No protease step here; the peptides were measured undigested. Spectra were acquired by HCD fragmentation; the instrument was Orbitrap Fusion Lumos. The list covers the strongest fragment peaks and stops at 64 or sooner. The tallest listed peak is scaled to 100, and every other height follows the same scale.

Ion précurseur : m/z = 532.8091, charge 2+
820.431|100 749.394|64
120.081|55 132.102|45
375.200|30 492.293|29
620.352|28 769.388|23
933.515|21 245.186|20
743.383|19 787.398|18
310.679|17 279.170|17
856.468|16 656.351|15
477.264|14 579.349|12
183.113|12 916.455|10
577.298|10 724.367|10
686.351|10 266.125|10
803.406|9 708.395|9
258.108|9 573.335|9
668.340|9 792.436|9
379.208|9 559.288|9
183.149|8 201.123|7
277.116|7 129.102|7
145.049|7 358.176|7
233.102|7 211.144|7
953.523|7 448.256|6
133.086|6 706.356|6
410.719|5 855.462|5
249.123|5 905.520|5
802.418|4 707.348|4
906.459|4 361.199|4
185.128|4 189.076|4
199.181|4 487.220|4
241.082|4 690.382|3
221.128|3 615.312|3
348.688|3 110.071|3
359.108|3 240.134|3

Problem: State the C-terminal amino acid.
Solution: L/I (leucine or isoleucine).

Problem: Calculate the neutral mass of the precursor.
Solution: Evaluating 2 × (m/z − 1.00728) gives 1063.604 Da.

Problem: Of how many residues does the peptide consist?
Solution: The peptide is 9 residues long.

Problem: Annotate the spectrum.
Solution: 132.102 = y1 +I; 245.186 = y2 +L; 266.125 = b2 +HQ; 379.208 = b3 +L; 492.293 = b4 +I; 620.352 = b5 +Q; 310.679 = b5++; 749.394 = b6 +E; 375.200 = b6++; 820.431 = b7 +A; 410.719 = b7++; 933.515 = b8 +L; 361.199 = b3-H2O; 802.418 = b7-H2O; 803.406 = b7-NH3; 792.436 = a7; 905.520 = a8; 185.128 = internal-AL; 258.108 = internal-QE; 110.071 = imm H

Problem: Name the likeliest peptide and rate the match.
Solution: {"HQLIQEALI": "99%"}

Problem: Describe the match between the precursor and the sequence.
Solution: The mass error is +1.0 ppm, as the calculated m/z is 532.8086.

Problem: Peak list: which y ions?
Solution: y1 and y2.

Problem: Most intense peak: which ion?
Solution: Peak at m/z 820.431, assigned b7: the first 7 residues (HQLIQEA), charge 1+.

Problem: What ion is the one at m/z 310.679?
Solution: mz=310.679; ion=b5++; description=the first 5 residues (HQLIQ), charge 2+